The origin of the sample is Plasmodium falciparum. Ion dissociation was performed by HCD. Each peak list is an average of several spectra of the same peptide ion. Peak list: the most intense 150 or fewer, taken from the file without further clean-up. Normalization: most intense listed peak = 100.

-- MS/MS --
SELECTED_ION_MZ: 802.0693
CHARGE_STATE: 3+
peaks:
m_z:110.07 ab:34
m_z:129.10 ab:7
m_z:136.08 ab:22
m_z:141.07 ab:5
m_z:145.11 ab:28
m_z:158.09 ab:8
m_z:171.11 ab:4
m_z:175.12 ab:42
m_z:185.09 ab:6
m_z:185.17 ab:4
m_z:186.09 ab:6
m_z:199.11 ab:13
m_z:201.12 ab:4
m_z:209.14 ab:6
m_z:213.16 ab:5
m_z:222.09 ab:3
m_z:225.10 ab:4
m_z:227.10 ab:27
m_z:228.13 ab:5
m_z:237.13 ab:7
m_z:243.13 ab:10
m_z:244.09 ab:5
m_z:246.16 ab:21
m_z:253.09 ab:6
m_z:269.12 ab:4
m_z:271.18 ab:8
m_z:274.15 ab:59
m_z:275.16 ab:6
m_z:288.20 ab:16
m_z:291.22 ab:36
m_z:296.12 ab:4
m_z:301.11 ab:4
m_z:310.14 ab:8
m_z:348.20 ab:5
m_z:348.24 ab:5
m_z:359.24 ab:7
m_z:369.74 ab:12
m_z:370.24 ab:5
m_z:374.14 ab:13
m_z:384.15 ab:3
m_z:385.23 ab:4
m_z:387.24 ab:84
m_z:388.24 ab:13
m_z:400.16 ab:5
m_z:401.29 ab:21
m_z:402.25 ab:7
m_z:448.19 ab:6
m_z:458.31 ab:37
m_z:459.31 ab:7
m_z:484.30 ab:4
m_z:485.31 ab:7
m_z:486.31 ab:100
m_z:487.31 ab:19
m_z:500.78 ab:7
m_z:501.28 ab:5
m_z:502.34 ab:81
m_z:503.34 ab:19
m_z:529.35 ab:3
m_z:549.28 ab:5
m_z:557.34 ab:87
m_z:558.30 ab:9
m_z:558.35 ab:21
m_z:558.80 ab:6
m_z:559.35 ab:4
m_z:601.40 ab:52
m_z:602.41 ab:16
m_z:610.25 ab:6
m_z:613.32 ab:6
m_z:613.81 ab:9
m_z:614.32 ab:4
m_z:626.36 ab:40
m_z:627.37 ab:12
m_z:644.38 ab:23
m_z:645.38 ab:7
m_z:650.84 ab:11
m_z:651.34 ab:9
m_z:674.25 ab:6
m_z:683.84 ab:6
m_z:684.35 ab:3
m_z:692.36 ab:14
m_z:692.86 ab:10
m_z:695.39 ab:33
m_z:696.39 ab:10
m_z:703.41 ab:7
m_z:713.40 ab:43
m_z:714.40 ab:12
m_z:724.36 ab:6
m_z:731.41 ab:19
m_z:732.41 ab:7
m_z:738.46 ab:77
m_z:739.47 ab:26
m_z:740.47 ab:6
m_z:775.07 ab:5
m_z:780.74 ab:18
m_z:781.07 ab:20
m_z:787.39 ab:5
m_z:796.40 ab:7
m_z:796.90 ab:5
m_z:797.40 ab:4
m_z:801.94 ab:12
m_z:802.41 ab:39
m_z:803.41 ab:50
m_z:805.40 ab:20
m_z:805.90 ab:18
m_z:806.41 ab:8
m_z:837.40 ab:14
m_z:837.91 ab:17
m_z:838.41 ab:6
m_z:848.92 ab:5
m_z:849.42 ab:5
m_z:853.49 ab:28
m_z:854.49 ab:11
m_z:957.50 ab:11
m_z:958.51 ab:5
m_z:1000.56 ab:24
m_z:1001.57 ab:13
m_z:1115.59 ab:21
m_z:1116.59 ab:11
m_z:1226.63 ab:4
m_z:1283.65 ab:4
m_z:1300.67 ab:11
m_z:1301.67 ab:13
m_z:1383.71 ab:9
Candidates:
  [+144.1021]-ELVASSPEM[+15.9949]GQDFDHVTLLR (prob. 99%)
Modifications: an iTRAQ 4-plex tag on the N-terminus and oxidation on M9; Stretches of unproven order: P7-E8, G10-Q11
Peak identities: 110.07 is immonium H | 145.11 is intact tag | 158.09 is y1-NH3+ | 171.11 is int VA | 175.12 is y1+ | 185.09 is int SP | 185.17 is int LV-CO | 186.09 is int GQ | 199.11 is int PE-CO | 201.12 is int VT | 209.14 is int HV-CO | 213.16 is int LV | 225.10 is int DH-CO | 227.10 is int PE | 237.13 is int HV | 244.09 is int QD | 246.16 is a1+ | 253.09 is int DH | 271.18 is y2-NH3+ | 274.15 is b1+ | 275.16 is b1+ isotope | 288.20 is y2+ | 301.11 is int GQD | 359.24 is a2+ | 369.74 is y6++ | 370.24 is y6++ isotope | 374.14 is int PEM[+15.9949] | 387.24 is b2+ | 388.24 is b2+ isotope | 400.16 is int FDH | 401.29 is y3+ | 448.19 is int GQDF | 458.31 is a3+ | 459.31 is a3+ isotope | 485.31 is y4-NH3+ | 486.31 is b3+ | 487.31 is b3+ isotope | 500.78 is y8++ | 501.28 is y8++ isotope | 502.34 is y4+ | 503.34 is y4+ isotope | 529.35 is a4+ | 557.34 is b4+ | 558.30 is y9++ | 558.35 is b4+ isotope | 558.80 is y9++ isotope | 559.35 is b4+ 2nd isotope | 601.40 is y5+ | 602.41 is y5+ isotope | 613.32 is y10-H2O++ | 613.81 is y10-NH3++ | 614.32 is y10-NH3++ isotope | 626.36 is b5-H2O+ | 627.37 is b5-H2O+ isotope | 644.38 is b5+ | 645.38 is b5+ isotope | 650.84 is y11++ | 651.34 is y11++ isotope | 674.25 is int PEM[+15.9949]GQD | 692.36 is y12-CH4SO++ | 692.86 is y12-CH4SO++ isotope | 703.41 is a6+ | 713.40 is b6-H2O+ | 714.40 is b6-H2O+ isotope | 724.36 is y12++ | 731.41 is b6+ | 732.41 is b6+ isotope | 738.46 is y6+ | 739.47 is y6+ isotope | 740.47 is y6+ 2nd isotope | 780.74 is p-CH4SO+++ | 781.07 is p-CH4SO+++ isotope | 796.40 is p-NH3+++ | 805.40 is y14-CH4SO++ | 805.90 is y14-CH4SO++ isotope | 806.41 is y14-CH4SO++ 2nd isotope | 837.40 is y14++ | 837.91 is y14++ isotope | 838.41 is y14++ 2nd isotope | 853.49 is y7+ | 854.49 is y7+ isotope | 957.50 is b8+ | 958.51 is b8+ isotope | 1000.56 is y8+ | 1001.57 is y8+ isotope | 1115.59 is y9+ | 1116.59 is y9+ isotope | 1226.63 is y10-NH3+ | 1283.65 is y11-NH3+ | 1300.67 is y11+ | 1301.67 is y11+ isotope | 1383.71 is y12-CH4SO+